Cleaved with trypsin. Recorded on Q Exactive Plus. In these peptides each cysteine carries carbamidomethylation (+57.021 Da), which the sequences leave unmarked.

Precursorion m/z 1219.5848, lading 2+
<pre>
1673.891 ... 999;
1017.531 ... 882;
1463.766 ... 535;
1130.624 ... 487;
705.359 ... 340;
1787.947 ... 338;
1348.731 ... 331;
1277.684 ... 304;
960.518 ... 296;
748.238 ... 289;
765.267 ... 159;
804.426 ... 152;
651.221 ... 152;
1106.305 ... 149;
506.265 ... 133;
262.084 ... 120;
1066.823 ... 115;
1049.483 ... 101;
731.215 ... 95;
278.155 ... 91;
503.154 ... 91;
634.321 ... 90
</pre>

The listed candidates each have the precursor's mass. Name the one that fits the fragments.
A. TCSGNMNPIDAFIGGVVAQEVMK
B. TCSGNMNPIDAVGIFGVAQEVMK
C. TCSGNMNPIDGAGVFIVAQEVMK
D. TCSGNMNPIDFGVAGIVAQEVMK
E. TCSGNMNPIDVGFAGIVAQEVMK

It is A, TCSGNMNPIDAFIGGVVAQEVMK.

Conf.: 99%
Assignments:
y16	1673.891
y10	1017.531
y14	1463.766
y11	1130.624
y6	705.359
y17	1787.947
y13	1348.731
y12	1277.684
y9	960.518
b7-NH3	748.238
b7	765.267
y7	804.426
b6	651.221
y4	506.265
b2	262.084
y2	278.155
b5-NH3	503.154
y5	634.321